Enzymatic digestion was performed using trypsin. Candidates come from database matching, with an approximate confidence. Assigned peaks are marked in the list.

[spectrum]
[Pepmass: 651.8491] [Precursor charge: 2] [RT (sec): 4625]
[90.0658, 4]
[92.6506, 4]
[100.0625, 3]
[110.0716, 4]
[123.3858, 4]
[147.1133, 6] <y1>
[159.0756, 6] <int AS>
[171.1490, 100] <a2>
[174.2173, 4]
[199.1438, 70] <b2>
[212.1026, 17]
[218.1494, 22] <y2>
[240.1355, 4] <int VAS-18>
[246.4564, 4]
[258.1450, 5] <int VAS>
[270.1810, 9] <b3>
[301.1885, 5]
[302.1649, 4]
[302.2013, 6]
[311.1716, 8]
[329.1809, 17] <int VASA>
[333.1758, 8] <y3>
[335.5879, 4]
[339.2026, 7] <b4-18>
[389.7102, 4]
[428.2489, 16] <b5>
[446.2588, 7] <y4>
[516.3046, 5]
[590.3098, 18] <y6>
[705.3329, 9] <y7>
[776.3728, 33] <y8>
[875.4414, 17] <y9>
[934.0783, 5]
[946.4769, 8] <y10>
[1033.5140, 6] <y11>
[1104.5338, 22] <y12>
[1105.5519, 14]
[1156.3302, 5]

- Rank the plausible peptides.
  VVASAVAN[Deamidated]GSLDAK
Probability: 0.99
Could also be: n/a

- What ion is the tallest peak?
  What appears at m/z 171.1490 is a2, namely the first 2 residues (VV), charge 1+, minus CO.